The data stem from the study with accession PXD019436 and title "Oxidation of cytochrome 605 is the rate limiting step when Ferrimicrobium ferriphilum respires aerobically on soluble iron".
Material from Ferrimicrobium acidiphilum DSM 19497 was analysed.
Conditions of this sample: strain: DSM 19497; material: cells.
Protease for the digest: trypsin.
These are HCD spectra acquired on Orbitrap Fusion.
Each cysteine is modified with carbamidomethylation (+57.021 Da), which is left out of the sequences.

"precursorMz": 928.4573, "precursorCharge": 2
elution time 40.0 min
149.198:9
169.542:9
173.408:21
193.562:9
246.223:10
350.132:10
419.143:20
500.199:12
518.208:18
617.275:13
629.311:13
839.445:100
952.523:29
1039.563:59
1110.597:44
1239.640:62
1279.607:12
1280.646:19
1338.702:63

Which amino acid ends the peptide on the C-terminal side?
Arginine [R].

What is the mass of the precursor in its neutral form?
The m/z less the proton mass (1.00728), all multiplied by 2, is 1854.900 Da.

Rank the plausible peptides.
  SSDEVVEASLPLFGSYR, very high, 99%

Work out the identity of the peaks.
839.445 y7; 1338.702 y12; 1239.640 y11; 1039.563 y9; 1110.597 y10; 952.523 y8; 419.143 b4; 518.208 b5; 617.275 b6; 629.311 y5; 500.199 b5-H2O